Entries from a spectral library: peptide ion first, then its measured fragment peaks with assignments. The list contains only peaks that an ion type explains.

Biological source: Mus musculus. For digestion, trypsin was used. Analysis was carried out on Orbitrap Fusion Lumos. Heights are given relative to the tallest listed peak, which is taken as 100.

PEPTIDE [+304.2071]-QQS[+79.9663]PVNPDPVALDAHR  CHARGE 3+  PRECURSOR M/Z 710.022
(878.4822,100) = y8,
(682.3619,34) = y6,
(630.3520,33) = b3-H3PO4,
(1090.5608,28) = y10,
(383.2144,23) = y3,
(433.2722,22) = b1,
(561.3307,16) = b2,
(169.1332,15) = int(PV-CO),
(175.1186,15) = y1,
(940.5150,13) = b6-H3PO4,
(781.4303,12) = y7,
(439.7444,12) = y8²⁺,
(213.0866,11) = int(PD),
(611.3258,10) = y5,
(305.2139,9) = whole tag,
(826.4726,8) = b5-H3PO4,
(993.5081,7) = y9,
(197.1281,7) = int(PV),
(498.2414,7) = y4,
(1204.6045,6) = y11,
(311.1720,6) = int(PVN),
(212.1026,6) = int(NP),
(861.4557,5) = y8-NH3,
(1038.4919,5) = b6,
(924.4487,4) = b5,
(185.0916,4) = int(PD-CO),
(268.1650,4) = int(PVA),
(860.4707,3) = y8-H2O,
(110.0710,3) = H immonium
Estimated confidence: 99%

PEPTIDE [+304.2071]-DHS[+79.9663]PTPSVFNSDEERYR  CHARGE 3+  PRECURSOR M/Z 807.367
(1902.8687,100) = y16-H3PO4,
(1498.6888,71) = y12,
(1696.7897,60) = y14,
(420.2404,50) = b1,
(752.3665,49) = y5,
(626.3210,47) = b3-H3PO4,
(175.1185,36) = y1,
(305.2138,25) = whole tag,
(1481.6653,25) = y12-NH3,
(120.0803,21) = F immonium,
(824.4209,21) = b5-H3PO4,
(1051.4486,18) = y8-NH3,
(1198.5111,18) = y9-NH3,
(1765.8048,17) = y15-H3PO4,
(110.0709,15) = H immonium,
(904.3873,14) = b5-H2O,
(313.6636,12) = b3-H3PO4²⁺,
(840.3925,12) = y14-NH3²⁺,
(608.2718,10) = y9²⁺,
(557.2992,10) = b2,
(185.0916,10) = int(PS),
(735.3424,10) = y5-NH3,
(1215.5314,9) = y9,
(167.0811,9) = int(PS-H2O),
(247.6446,9) = y3²⁺,
(504.7559,8) = b7-H3PO4²⁺,
(1384.6157,8) = y11-NH3,
(1107.5712,8) = b8-H3PO4
Estimated confidence: 99%